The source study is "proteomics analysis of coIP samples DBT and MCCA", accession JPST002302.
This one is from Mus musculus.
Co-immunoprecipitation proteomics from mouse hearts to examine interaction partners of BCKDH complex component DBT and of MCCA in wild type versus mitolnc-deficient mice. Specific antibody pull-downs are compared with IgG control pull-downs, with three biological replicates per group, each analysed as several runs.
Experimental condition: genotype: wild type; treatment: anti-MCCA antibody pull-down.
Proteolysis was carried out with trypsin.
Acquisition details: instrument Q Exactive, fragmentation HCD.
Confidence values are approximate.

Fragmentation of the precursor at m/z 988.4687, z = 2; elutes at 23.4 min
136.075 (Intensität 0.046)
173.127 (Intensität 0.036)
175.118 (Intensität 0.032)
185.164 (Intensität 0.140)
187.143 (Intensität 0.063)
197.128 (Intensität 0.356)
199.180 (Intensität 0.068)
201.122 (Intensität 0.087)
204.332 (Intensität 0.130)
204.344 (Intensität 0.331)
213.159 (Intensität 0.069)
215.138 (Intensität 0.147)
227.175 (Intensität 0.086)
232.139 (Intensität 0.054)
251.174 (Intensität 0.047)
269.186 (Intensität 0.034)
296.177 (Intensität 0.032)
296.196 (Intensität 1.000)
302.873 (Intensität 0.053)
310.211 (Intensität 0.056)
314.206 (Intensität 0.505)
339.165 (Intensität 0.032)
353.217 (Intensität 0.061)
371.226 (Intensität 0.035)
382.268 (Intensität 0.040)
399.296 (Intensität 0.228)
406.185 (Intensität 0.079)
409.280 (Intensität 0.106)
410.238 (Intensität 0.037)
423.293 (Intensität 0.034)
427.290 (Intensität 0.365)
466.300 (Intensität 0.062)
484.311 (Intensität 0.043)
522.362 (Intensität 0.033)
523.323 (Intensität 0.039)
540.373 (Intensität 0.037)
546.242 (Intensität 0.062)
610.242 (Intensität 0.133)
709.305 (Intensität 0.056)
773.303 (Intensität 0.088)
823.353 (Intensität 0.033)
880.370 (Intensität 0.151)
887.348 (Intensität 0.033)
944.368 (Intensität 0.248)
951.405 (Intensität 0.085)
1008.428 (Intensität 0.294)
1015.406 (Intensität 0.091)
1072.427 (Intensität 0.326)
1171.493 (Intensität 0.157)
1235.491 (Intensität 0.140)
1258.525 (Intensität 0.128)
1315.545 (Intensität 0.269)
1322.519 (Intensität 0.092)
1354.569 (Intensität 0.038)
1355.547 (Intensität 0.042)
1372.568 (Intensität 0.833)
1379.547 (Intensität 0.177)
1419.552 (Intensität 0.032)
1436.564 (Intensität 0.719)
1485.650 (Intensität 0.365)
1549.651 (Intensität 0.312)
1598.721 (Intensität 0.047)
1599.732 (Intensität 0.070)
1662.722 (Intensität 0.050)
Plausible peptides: {"ITVIIGGSYGAGNYGM(ox)C(pam)GR": "high, 90%"}
Modifications: oxidation on M16 and propionamide on C17
Monoisotopic mass: 1974.9292 Da
Error: -3.2 ppm
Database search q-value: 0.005
Protein's organism: Mus musculus
Measured neutral mass: 1974.923 Da
Assigned peaks:
136.075 (Intensität 0.046) imm(Y)
173.127 (Intensität 0.036) TV-CO internal
175.118 (Intensität 0.032) y1
185.164 (Intensität 0.140) VI-CO internal
187.143 (Intensität 0.063) a2
197.128 (Intensität 0.356) b2-H2O
199.180 (Intensität 0.068) II-CO internal
201.122 (Intensität 0.087) TV internal
204.332 (Intensität 0.130) ?
204.344 (Intensität 0.331) ?
213.159 (Intensität 0.069) VI internal
215.138 (Intensität 0.147) b2
227.175 (Intensität 0.086) II internal
232.139 (Intensität 0.054) y2
251.174 (Intensität 0.047) ?
269.186 (Intensität 0.034) ?
296.177 (Intensität 0.032) ?
296.196 (Intensität 1.000) b3-H2O
302.873 (Intensität 0.053) ?
310.211 (Intensität 0.056) ?
314.206 (Intensität 0.505) b3
339.165 (Intensität 0.032) ?
353.217 (Intensität 0.061) ?
371.226 (Intensität 0.035) ?
382.268 (Intensität 0.040) ?
399.296 (Intensität 0.228) a4
406.185 (Intensität 0.079) y3
409.280 (Intensität 0.106) b4-H2O
410.238 (Intensität 0.037) ?
423.293 (Intensität 0.034) ?
427.290 (Intensität 0.365) b4
466.300 (Intensität 0.062) ?
484.311 (Intensität 0.043) ?
522.362 (Intensität 0.033) b5-H2O
523.323 (Intensität 0.039) ?
540.373 (Intensität 0.037) b5
546.242 (Intensität 0.062) y5-CH4SO
610.242 (Intensität 0.133) y5
709.305 (Intensität 0.056) y6-CH4SO
773.303 (Intensität 0.088) y6
823.353 (Intensität 0.033) y16-NH3 2+
880.370 (Intensität 0.151) y8-CH4SO
887.348 (Intensität 0.033) y7
944.368 (Intensität 0.248) y8
951.405 (Intensität 0.085) y9-CH4SO
1008.428 (Intensität 0.294) y10-CH4SO
1015.406 (Intensität 0.091) y9
1072.427 (Intensität 0.326) y10
1171.493 (Intensität 0.157) y11-CH4SO
1235.491 (Intensität 0.140) y11
1258.525 (Intensität 0.128) y12-CH4SO
1315.545 (Intensität 0.269) y13-CH4SO
1322.519 (Intensität 0.092) y12
1354.569 (Intensität 0.038) ?
1355.547 (Intensität 0.042) ?
1372.568 (Intensität 0.833) y14-CH4SO
1379.547 (Intensität 0.177) y13
1419.552 (Intensität 0.032) ?
1436.564 (Intensität 0.719) y14
1485.650 (Intensität 0.365) y15-CH4SO
1549.651 (Intensität 0.312) y15
1598.721 (Intensität 0.047) ?
1599.732 (Intensität 0.070) ?
1662.722 (Intensität 0.050) y16